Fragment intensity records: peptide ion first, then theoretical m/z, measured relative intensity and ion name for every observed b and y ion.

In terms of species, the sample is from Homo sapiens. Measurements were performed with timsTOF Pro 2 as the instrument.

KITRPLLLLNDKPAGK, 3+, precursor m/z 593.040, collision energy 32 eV
372.224 84 y4
411.782 100 b7(2+)
499.335 46 b4
500.319 15 y5
615.346 15 y6
822.556 40 b7
842.473 15 y8
935.640 54 b8

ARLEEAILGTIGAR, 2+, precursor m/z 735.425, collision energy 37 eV
470.272 66 b4
574.331 38 y6
599.315 36 b5
670.352 75 b6
783.436 100 b7
800.499 38 y8
871.536 41 y9
896.520 75 b8
953.541 18 b9
1000.579 96 y10
1054.589 38 b10
1129.621 59 y11
1224.695 66 b12
1242.705 45 y12
1295.732 43 b13

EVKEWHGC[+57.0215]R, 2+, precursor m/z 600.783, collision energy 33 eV
392.171 69 y3
486.256 59 b4
529.230 49 y4
672.335 29 b5
715.309 99 y5
844.352 100 y6
972.447 11 y7

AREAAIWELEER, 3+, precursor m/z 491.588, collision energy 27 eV
304.162 78 y2
399.716 22 b7(2+)
433.204 41 y3
499.262 100 b5
546.288 71 y4
612.346 61 b6
675.331 51 y5
798.426 9 b7
861.410 57 y6
927.468 34 b8

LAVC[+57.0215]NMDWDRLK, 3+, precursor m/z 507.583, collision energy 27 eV
416.298 100 y3
482.239 47 y7(2+)
531.325 46 y4
539.261 26 y8(2+)
619.276 45 y9(2+)
668.810 85 y10(2+)
704.329 41 y11(2+)
717.404 44 y5
832.431 28 y6
963.472 61 y7
1077.515 10 y8
1237.545 42 y9